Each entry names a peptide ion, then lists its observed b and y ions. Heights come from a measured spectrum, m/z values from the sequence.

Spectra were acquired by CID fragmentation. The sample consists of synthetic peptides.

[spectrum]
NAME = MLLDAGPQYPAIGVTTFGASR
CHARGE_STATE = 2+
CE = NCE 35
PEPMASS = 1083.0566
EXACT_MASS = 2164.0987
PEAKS
m/z 390.210: 3 [y4]
m/z 473.243: 1 [b4]
m/z 537.278: 5 [y5]
m/z 544.280: 3 [b5]
m/z 601.301: 3 [b6]
m/z 638.326: 6 [y6]
m/z 739.373: 18 [y7]
m/z 782.910: 10 [y15++]
m/z 811.420: 10 [y16++]
m/z 826.413: 6 [b8]
m/z 838.442: 4 [y8]
m/z 846.939: 11 [y17++]
m/z 895.463: 42 [y9]
m/z 904.452: 7 [y18++]
m/z 960.994: 15 [y19++]
m/z 989.476: 34 [b9]
m/z 1008.547: 11 [y10]
m/z 1017.536: 1 [y20++]
m/z 1157.566: 5 [b11]
m/z 1176.637: 100 [y12]
m/z 1270.650: 17 [b12]
m/z 1327.672: 2 [b13]
m/z 1339.700: 18 [y13]
m/z 1426.740: 8 [b14]
m/z 1467.759: 1 [y14]
m/z 1527.788: 3 [b15]
m/z 1564.812: 27 [y15]
m/z 1621.833: 21 [y16]
m/z 1628.835: 2 [b16]
m/z 1692.870: 3 [y17]
m/z 1775.904: 5 [b17]
m/z 1807.897: 2 [y18]
m/z 1903.962: 2 [b19]
m/z 1990.994: 1 [b20]

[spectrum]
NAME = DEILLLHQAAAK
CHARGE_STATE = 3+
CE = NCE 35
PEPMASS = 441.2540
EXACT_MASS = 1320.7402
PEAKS
m/z 218.150: 1 [y2]
m/z 245.077: 17 [b2]
m/z 313.174: 3 [y6++]
m/z 358.161: 5 [b3]
m/z 369.716: 9 [y7++]
m/z 426.259: 16 [y8++]
m/z 471.245: 2 [b4]
m/z 482.801: 26 [y9++]
m/z 539.343: 100 [y10++]
m/z 584.329: 1 [b5]

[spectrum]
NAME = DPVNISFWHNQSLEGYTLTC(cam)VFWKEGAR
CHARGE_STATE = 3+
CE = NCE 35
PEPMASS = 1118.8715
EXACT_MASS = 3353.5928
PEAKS
m/z 426.198: 8 [b4]
m/z 432.220: 6 [y4]
m/z 539.282: 11 [b5]
m/z 560.315: 8 [y5]
m/z 626.314: 3 [b6]
m/z 627.308: 6 [y10++]
m/z 683.850: 6 [y11++]
m/z 713.331: 3 [b12++]
m/z 734.374: 8 [y12++]
m/z 746.394: 17 [y6]
m/z 769.873: 3 [b13++]
m/z 773.383: 3 [b7]
m/z 815.906: 8 [y13++]
m/z 834.394: 6 [b14++]
m/z 844.417: 19 [y14++]
m/z 893.463: 28 [y7]
m/z 908.938: 8 [y15++]
m/z 944.437: 6 [b16++]
m/z 959.462: 8 [b8]
m/z 965.480: 6 [y16++]
m/z 992.531: 14 [y8]
m/z 994.961: 8 [b17++]
m/z 1008.996: 19 [y17++]
m/z 1051.503: 11 [b18++]
m/z 1073.025: 11 [y18++]
m/z 1096.521: 17 [b9]
m/z 1102.026: 14 [b19++]
m/z 1130.047: 14 [y19++]
m/z 1152.562: 19 [y9]
m/z 1198.576: 67 [y20++]
m/z 1210.564: 6 [b10]
m/z 1253.609: 28 [y10]
m/z 1291.616: 64 [y21++]
m/z 1305.110: 3 [b22++]
m/z 1338.623: 3 [b11]
m/z 1365.150: 14 [y22++]
m/z 1366.694: 31 [y11]
m/z 1408.666: 100 [y23++]
m/z 1425.655: 6 [b12]
m/z 1465.208: 6 [y24++]
m/z 1467.741: 17 [y12]
m/z 1538.739: 6 [b13]
m/z 1571.764: 3 [y26++]
m/z 1630.805: 3 [y13]
m/z 1667.781: 8 [b14]
m/z 1687.826: 6 [y14]

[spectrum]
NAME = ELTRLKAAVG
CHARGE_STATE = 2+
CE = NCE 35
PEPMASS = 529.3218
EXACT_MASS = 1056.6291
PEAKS
m/z 175.108: 7 [y2]
m/z 243.134: 5 [b2]
m/z 246.145: 5 [y3]
m/z 317.182: 4 [y4]
m/z 344.182: 1 [b3]
m/z 357.735: 1 [y7++]
m/z 371.235: 9 [b6++]
m/z 406.753: 11 [b7++]
m/z 408.259: 5 [y8++]
m/z 442.272: 30 [b8++]
m/z 445.277: 8 [y5]
m/z 464.801: 25 [y9++]
m/z 491.806: 100 [b9++]
m/z 500.283: 13 [b4]
m/z 558.361: 4 [y6]
m/z 613.367: 19 [b5]
m/z 714.462: 4 [y7]
m/z 741.462: 44 [b6]
m/z 812.499: 27 [b7]
m/z 815.510: 9 [y8]
m/z 883.536: 18 [b8]

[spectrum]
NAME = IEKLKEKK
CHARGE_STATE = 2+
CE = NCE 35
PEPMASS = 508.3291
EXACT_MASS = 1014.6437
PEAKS
m/z 147.113: 11 [y1]
m/z 242.660: 5 [b4++]
m/z 243.134: 37 [b2]
m/z 275.208: 58 [y2]
m/z 371.229: 21 [b3]
m/z 387.266: 89 [y6++]
m/z 404.250: 21 [y3]
m/z 435.276: 58 [b7++]
m/z 451.787: 68 [y7++]
m/z 484.313: 53 [b4]
m/z 532.345: 37 [y4]
m/z 612.408: 26 [b5]
m/z 645.429: 74 [y5]
m/z 741.451: 84 [b6]
m/z 773.524: 100 [y6]
m/z 869.545: 100 [b7]
m/z 902.567: 11 [y7]

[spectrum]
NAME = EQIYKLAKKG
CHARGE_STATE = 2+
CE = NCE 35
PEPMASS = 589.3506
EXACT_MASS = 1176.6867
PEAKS
m/z 204.134: 25 [y2]
m/z 258.108: 16 [b2]
m/z 258.679: 4 [y5++]
m/z 332.229: 13 [y3]
m/z 371.193: 7 [b3]
m/z 403.266: 15 [y4]
m/z 404.258: 7 [y7++]
m/z 460.800: 18 [y8++]
m/z 487.787: 7 [b8++]
m/z 516.350: 69 [y5]
m/z 524.829: 60 [y9++]
m/z 534.256: 22 [b4]
m/z 551.835: 100 [b9++]
m/z 644.445: 27 [y6]
m/z 662.351: 5 [b5]
m/z 775.435: 18 [b6]
m/z 807.509: 53 [y7]
m/z 846.472: 29 [b7]
m/z 920.593: 45 [y8]
m/z 974.567: 38 [b8]
m/z 1048.651: 4 [y9]

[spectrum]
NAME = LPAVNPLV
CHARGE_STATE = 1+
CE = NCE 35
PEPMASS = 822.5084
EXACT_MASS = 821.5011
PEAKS
m/z 282.181: 4 [b3]
m/z 328.223: 19 [y3]
m/z 381.250: 7 [b4]
m/z 442.266: 28 [y4]
m/z 495.293: 100 [b5]
m/z 541.334: 4 [y5]
m/z 592.345: 12 [b6]
m/z 612.372: 1 [y6]
m/z 705.429: 43 [b7]
m/z 709.424: 13 [y7]

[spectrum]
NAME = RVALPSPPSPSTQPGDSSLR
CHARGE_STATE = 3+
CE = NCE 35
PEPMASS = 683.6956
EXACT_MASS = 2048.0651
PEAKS
m/z 327.214: 4 [b3]
m/z 361.221: 2 [b7++]
m/z 366.188: 25 [y7++]
m/z 409.748: 4 [b8++]
m/z 430.217: 4 [y8++]
m/z 440.298: 27 [b4]
m/z 453.264: 10 [b9++]
m/z 462.267: 6 [y4]
m/z 480.741: 2 [y9++]
m/z 501.790: 6 [b10++]
m/z 524.257: 6 [y10++]
m/z 537.351: 2 [b5]
m/z 545.306: 4 [b11++]
m/z 572.783: 58 [y11++]
m/z 577.294: 6 [y5]
m/z 595.830: 12 [b12++]
m/z 616.299: 4 [y12++]
m/z 624.383: 69 [b6]
m/z 634.315: 8 [y6]
m/z 659.859: 75 [b13++]
m/z 708.386: 4 [b14++]
m/z 713.352: 85 [y14++]
m/z 731.368: 100 [y7]
m/z 794.410: 4 [b16++]
m/z 805.394: 29 [y16++]
m/z 837.926: 4 [b17++]
m/z 859.427: 12 [y8]
m/z 861.936: 4 [y17++]
m/z 905.520: 31 [b9]
m/z 937.984: 4 [b19++]
m/z 960.474: 4 [y9]
m/z 1089.605: 2 [b11]
m/z 1144.559: 15 [y11]
m/z 1318.711: 8 [b13]
m/z 1328.644: 4 [y13]

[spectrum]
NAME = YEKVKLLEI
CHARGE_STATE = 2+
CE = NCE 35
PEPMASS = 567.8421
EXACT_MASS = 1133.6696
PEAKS
m/z 260.642: 8 [b4++]
m/z 261.145: 13 [y2]
m/z 293.113: 48 [b2]
m/z 357.742: 8 [y6++]
m/z 374.229: 13 [y3]
m/z 381.231: 8 [b6++]
m/z 421.208: 22 [b3]
m/z 421.789: 100 [y7++]
m/z 437.773: 25 [b7++]
m/z 486.310: 19 [y8++]
m/z 487.313: 22 [y4]
m/z 502.295: 71 [b8++]
m/z 520.277: 63 [b4]
m/z 615.408: 62 [y5]
m/z 648.372: 14 [b5]
m/z 714.476: 83 [y6]
m/z 761.456: 19 [b6]
m/z 842.571: 94 [y7]
m/z 874.540: 73 [b7]
m/z 971.614: 10 [y8]
m/z 1003.582: 21 [b8]

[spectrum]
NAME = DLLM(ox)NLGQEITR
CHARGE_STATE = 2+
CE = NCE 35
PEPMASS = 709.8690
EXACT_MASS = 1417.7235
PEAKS
m/z 229.118: 5 [b2]
m/z 276.167: 18 [y2]
m/z 342.202: 8 [b3]
m/z 389.251: 11 [y3]
m/z 489.238: 13 [b4]
m/z 518.293: 25 [y4]
m/z 539.271: 16 [y9++]
m/z 595.814: 65 [y10++]
m/z 603.281: 9 [b5]
m/z 646.352: 15 [y5]
m/z 652.356: 11 [y11++]
m/z 703.373: 100 [y6]
m/z 716.365: 10 [b6]
m/z 773.386: 5 [b7]
m/z 816.457: 19 [y7]
m/z 901.445: 9 [b8]
m/z 930.500: 35 [y8]
m/z 1030.487: 10 [b9]
m/z 1077.536: 28 [y9]
m/z 1143.571: 20 [b10]
m/z 1190.620: 3 [y10]
m/z 1244.619: 9 [b11]

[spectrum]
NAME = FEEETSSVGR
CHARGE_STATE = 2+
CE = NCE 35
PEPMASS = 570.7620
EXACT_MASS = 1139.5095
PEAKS
m/z 175.119: 1 [y1]
m/z 232.140: 14 [y2]
m/z 277.118: 46 [b2]
m/z 331.209: 9 [y3]
m/z 406.161: 16 [b3]
m/z 418.241: 19 [y4]
m/z 432.707: 3 [y8++]
m/z 497.228: 2 [y9++]
m/z 505.273: 33 [y5]
m/z 535.203: 17 [b4]
m/z 606.321: 40 [y6]
m/z 636.251: 10 [b5]
m/z 723.283: 5 [b6]
m/z 735.363: 33 [y7]
m/z 810.315: 2 [b7]
m/z 864.406: 100 [y8]
m/z 909.384: 4 [b8]
m/z 966.405: 1 [b9]
m/z 993.448: 3 [y9]